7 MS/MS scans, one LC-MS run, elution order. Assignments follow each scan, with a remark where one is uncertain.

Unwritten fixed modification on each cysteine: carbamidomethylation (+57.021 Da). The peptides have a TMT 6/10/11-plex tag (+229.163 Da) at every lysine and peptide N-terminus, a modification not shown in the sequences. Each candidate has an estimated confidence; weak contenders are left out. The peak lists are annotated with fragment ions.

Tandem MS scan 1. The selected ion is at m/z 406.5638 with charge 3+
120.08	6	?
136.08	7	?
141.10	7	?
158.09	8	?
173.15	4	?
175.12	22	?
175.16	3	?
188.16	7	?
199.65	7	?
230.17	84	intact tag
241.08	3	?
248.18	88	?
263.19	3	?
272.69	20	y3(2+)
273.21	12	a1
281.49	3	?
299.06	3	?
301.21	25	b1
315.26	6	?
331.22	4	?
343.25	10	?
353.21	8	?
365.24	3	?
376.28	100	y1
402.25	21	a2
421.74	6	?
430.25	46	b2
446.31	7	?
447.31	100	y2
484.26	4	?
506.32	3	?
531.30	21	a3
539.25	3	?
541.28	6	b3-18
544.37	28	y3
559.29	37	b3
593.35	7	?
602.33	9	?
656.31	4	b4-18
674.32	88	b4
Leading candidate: AEEDPAK
Confidence: confident, 98%

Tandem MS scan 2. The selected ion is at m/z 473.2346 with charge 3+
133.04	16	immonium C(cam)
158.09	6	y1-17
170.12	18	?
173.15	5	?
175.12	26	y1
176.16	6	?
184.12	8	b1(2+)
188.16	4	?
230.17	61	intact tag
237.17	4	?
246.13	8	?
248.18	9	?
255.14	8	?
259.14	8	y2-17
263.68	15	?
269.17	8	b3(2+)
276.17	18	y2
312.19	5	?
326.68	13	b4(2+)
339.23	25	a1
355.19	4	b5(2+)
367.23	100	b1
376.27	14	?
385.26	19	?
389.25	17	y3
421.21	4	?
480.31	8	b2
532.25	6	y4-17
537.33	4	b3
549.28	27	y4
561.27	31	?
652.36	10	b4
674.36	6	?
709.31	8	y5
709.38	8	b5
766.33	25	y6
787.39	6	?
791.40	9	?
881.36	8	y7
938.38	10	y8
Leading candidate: HIGDGCCLTR
Confidence: confident, 99%

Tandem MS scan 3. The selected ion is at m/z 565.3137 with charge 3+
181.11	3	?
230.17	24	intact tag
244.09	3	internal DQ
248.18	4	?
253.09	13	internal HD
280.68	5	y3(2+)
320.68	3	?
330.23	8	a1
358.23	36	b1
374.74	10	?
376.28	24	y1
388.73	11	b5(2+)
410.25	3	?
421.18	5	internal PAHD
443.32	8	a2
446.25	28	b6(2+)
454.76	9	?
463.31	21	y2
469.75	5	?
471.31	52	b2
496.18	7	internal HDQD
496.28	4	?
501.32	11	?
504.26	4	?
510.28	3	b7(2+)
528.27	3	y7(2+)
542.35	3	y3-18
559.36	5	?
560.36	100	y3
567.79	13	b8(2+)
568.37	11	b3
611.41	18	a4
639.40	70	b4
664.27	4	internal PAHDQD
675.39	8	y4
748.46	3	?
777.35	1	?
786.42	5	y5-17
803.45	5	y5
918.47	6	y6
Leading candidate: QLPAHDQDPSK
Confidence: confident, 99%

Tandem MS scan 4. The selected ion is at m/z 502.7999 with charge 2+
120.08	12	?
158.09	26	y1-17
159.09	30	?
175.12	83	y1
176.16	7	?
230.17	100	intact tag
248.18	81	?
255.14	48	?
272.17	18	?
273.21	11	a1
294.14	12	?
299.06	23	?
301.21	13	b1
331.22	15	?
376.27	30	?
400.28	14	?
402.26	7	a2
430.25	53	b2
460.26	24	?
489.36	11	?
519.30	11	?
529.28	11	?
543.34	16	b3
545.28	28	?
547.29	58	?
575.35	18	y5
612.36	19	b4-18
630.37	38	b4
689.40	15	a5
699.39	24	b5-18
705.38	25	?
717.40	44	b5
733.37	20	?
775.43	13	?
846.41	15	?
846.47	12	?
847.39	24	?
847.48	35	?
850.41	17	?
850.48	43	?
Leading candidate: AEISSIR
Confidence: tentative, 50%
Competing matches: AELSSIR, tentative, 50%
I/L variants: identical fragment masses.

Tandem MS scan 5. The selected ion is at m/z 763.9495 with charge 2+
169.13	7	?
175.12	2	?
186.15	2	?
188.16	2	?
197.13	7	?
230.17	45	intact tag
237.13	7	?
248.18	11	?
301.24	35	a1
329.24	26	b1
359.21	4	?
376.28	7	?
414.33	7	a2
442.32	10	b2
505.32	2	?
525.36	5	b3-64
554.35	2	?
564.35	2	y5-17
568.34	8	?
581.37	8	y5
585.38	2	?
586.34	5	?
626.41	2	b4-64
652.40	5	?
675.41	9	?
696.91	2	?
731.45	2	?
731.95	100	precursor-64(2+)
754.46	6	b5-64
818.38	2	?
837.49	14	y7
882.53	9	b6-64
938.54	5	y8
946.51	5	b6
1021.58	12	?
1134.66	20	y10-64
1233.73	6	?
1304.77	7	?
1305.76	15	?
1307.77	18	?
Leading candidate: VLM(ox)TQQPRPVL
Confidence: confident, 99%

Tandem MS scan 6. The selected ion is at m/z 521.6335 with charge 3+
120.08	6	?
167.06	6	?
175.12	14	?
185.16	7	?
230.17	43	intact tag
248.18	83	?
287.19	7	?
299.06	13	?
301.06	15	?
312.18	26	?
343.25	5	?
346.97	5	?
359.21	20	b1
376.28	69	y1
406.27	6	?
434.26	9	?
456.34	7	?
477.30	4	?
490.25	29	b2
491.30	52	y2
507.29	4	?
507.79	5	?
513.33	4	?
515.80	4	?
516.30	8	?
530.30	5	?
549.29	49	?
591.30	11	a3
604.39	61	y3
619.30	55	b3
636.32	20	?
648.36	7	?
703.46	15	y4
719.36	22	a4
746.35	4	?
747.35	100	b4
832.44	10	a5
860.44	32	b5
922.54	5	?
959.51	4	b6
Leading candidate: EMEQLVLDK
Confidence: confident, 99%

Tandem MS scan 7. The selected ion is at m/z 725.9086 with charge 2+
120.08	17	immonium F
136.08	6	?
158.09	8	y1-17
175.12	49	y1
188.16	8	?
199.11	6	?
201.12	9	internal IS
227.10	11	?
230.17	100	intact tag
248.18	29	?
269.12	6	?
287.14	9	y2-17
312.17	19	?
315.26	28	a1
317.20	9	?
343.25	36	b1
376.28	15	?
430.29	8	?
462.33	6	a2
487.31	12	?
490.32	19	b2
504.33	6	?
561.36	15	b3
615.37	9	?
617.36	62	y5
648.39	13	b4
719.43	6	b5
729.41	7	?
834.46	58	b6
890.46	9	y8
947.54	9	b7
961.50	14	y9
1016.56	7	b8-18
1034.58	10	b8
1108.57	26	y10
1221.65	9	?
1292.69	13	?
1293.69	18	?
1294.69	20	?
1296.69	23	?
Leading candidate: LFASADISLER
Confidence: confident, 99%

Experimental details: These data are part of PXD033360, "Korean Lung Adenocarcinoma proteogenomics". Source organism: Homo sapiens. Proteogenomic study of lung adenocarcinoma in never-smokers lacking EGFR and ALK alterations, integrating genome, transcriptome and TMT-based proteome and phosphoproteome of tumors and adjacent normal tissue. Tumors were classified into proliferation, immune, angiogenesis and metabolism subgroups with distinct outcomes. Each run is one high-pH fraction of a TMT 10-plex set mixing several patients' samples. Recorded for this sample: material: lung tissue; clinical group: never-smoker lung adenocarcinoma without EGFR or ALK alteration; extract: tryptic peptides, high-pH reversed-phase fraction, global proteome; fraction: 8. Proteins were subjected to digestion with trypsin. Recorded with HCD fragmentation (instrument: Q Exactive).